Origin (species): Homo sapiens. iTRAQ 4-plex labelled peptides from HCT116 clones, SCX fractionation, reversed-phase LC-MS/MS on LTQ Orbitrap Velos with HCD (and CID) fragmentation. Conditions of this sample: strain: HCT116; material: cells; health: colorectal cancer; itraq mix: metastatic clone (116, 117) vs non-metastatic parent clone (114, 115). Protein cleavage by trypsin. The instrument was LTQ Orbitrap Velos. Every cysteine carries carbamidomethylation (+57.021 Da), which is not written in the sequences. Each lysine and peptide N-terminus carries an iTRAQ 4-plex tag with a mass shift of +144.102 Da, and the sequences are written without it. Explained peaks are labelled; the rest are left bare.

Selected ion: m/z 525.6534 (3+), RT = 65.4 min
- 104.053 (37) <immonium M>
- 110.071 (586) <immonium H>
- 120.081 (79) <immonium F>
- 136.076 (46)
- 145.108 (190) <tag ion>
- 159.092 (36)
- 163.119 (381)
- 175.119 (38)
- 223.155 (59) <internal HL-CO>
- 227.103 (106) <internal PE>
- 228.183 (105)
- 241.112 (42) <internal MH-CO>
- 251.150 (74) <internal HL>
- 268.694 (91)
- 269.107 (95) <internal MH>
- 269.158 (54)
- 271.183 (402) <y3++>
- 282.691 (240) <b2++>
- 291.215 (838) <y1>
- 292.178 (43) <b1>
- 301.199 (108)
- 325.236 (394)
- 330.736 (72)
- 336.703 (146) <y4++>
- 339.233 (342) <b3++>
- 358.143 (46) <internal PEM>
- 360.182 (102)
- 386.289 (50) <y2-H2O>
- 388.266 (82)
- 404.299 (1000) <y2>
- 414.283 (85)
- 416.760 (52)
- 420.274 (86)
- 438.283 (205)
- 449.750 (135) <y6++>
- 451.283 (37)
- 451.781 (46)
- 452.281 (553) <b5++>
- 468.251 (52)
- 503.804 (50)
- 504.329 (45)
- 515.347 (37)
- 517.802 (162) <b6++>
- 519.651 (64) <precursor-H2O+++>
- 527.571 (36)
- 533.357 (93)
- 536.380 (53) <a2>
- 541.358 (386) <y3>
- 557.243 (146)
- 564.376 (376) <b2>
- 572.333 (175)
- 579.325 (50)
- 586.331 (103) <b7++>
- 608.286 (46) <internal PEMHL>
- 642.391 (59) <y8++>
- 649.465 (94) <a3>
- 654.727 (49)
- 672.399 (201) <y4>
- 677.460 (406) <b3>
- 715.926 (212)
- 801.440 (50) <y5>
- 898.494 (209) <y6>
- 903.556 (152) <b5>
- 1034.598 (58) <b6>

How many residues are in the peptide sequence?
Length: 9 residues.

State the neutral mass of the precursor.
M = (m/z − 1.00728) × 3 = 1573.938 Da.

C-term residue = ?
K (lysine).

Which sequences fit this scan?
{"FKIPEMHLK": "very strong, 99%"}

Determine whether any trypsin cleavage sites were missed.
missed=1; after K2.